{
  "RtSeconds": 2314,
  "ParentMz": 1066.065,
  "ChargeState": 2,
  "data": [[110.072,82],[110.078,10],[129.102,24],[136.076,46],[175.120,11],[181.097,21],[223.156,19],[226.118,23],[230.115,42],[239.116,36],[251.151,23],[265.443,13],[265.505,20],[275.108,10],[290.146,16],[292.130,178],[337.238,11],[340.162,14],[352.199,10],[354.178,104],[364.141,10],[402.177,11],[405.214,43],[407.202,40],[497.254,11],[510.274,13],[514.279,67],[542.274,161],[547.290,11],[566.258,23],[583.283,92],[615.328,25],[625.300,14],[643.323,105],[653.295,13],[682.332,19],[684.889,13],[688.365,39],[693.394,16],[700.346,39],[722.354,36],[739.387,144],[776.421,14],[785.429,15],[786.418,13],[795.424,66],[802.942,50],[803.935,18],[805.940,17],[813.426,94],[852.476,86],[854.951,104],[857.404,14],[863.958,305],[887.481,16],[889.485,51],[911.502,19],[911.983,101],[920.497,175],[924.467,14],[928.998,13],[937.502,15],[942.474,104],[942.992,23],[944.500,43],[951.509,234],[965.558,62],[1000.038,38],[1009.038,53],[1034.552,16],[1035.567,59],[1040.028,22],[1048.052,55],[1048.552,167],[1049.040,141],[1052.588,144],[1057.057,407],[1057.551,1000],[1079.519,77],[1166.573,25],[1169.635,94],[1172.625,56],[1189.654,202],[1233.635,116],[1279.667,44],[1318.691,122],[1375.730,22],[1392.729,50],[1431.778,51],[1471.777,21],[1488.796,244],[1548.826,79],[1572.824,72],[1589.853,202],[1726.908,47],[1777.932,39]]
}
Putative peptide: YQIHTGLQ(deam)HSIIRPQQPN - 99%
PTMs: deamidation on Q8
Formula: C94H147N29O28
Cleavages seen: 15 of 17
From protein: Arylsulfatase I (ARSI, Q5FYB1)
Order not shown by the fragments: Y1-Q2, P14-Q15
Peak labels: imm(H) = 110.072, imm(Y) = 136.076, int. IH-CO = 223.156, int. PQ = 226.118, y2+ = 230.115, int. HT = 239.116, int. IH = 251.151, b2-NH3+ = 275.108, b2+ = 292.130, y3-H2O+ = 340.162, int. IHT = 352.199, int. PQQ = 354.178, b3+ = 405.214, a4+ = 514.279, b4+ = 542.274, y5-NH3+ = 566.258, y5+ = 583.283, a5+ = 615.328, b5+ = 643.323, b6-H2O+ = 682.332, b12-NH3++ = 688.365, b6+ = 700.346, y6-NH3+ = 722.354, y6+ = 739.387, a7+ = 785.429, y14-H2O++ = 786.418, y14++ = 795.424, b7+ = 813.426, y7+ = 852.476, y15-H2O++ = 854.951, y15++ = 863.958, b15++ = 887.481, y16-H2O++ = 911.502, y16-NH3++ = 911.983, y16++ = 920.497, b8-H2O+ = 924.467, b8+ = 942.474, b16-NH3++ = 942.992, b16++ = 951.509, y8+ = 965.558, b17++ = 1000.038, y9-NH3+ = 1035.567, y9+ = 1052.588, precursor-H2O++ = 1057.057, precursor-NH3++ = 1057.551, b9+ = 1079.519, b10+ = 1166.573, y10-NH3+ = 1172.625, y10+ = 1189.654, b11+ = 1279.667, y11+ = 1318.691, b12+ = 1392.729, y12+ = 1431.778, y13-NH3+ = 1471.777, y13+ = 1488.796, b13+ = 1548.826, y14-NH3+ = 1572.824, y14+ = 1589.853, y15+ = 1726.908

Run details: Sample: Homo sapiens. Fragmentation | HCD.